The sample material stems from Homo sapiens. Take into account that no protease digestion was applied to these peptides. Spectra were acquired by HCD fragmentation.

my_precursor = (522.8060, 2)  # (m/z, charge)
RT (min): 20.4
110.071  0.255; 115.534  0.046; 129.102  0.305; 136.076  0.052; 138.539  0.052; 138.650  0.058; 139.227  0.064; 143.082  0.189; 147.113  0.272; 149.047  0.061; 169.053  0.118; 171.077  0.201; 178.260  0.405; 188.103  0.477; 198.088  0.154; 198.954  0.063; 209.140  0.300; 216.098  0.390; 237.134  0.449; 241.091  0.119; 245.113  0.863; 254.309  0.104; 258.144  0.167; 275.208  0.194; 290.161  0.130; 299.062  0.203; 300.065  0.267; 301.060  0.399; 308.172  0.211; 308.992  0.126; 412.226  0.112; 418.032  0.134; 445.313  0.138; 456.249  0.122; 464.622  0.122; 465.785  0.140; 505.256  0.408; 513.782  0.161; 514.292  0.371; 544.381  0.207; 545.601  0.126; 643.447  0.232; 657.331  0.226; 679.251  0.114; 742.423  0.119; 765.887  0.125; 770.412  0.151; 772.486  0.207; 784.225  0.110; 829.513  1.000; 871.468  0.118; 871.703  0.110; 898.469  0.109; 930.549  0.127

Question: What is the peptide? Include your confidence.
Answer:
1) NTGEVVAVKK (very strong, 99%)

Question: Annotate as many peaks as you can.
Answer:
| m/z | ion |
|---|---|
| 129.102 | y1-H2O |
| 147.113 | y1 |
| 188.103 | a2 |
| 198.088 | b2-H2O |
| 216.098 | b2 |
| 275.208 | y2 |
| 445.313 | y4 |
| 465.785 | y9(2+) |
| 514.292 | p-NH3(2+) |
| 544.381 | y5 |
| 643.447 | y6 |
| 770.412 | b8 |
| 772.486 | y7 |
| 829.513 | y8 |
| 930.549 | y9 |

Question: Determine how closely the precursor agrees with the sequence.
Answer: Compared with the calculated m/z (522.8060), the error amounts to -0.1 ppm.

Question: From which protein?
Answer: Tyrosine-protein kinase JAK2 (JAK2, O60674), residues 874 to 883.